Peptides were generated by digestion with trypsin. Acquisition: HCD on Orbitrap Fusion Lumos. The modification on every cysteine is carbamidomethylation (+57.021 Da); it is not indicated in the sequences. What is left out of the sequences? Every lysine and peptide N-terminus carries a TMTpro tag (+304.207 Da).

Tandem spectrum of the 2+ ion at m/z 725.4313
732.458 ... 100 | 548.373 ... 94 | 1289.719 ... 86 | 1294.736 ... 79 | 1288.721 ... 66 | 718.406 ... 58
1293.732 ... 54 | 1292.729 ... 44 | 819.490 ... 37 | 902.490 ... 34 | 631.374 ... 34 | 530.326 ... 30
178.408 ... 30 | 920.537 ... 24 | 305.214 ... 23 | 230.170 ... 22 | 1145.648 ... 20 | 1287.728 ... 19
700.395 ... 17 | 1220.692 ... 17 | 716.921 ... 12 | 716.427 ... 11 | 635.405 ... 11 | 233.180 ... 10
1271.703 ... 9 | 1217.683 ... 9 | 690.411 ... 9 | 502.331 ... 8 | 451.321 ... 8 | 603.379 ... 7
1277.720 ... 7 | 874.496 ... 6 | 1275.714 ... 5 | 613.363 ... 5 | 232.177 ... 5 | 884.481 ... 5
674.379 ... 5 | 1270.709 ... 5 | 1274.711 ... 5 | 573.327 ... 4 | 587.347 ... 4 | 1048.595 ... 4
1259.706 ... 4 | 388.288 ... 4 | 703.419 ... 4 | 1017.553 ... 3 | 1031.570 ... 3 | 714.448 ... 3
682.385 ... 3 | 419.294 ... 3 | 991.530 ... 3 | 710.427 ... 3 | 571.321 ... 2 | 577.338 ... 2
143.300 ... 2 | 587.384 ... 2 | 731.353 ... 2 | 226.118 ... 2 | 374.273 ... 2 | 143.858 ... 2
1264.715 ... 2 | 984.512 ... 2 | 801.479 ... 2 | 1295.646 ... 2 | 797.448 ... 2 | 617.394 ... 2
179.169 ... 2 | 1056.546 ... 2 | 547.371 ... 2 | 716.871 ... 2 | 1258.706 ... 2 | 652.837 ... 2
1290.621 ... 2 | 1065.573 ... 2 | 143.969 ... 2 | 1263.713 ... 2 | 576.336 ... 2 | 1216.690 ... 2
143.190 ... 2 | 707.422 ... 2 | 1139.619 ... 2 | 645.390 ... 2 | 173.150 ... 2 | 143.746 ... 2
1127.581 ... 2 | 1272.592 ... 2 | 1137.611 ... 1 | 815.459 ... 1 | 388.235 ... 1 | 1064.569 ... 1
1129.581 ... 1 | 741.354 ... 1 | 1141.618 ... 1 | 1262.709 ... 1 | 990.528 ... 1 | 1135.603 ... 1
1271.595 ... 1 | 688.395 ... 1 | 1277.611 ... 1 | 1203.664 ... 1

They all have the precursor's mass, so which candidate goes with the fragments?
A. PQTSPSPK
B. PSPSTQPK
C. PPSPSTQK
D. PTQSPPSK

PQTSPSPK, candidate A.

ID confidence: 99%
Ions assigned: {"732.458": "y(4)", "548.373": "y(2)", "718.406": "b(4)", "819.490": "y(5)", "902.490": "b(6)", "631.374": "b(3)", "530.326": "b(2)", "920.537": "y(6)", "305.214": "cleaved tag", "700.395": "b(4)-H2O", "716.921": "prec-NH3++", "716.427": "prec-H2O++", "635.405": "y(3)", "690.411": "a(4)", "502.331": "a(2)", "451.321": "y(1)", "603.379": "a(3)", "874.496": "a(6)", "613.363": "b(3)-H2O", "884.481": "b(6)-H2O", "1048.595": "y(7)", "1031.570": "y(7)-NH3", "714.448": "y(4)-H2O", "374.273": "a(1)", "801.479": "y(5)-H2O", "797.448": "b(5)-H2O", "617.394": "y(3)-H2O", "815.459": "b(5)"}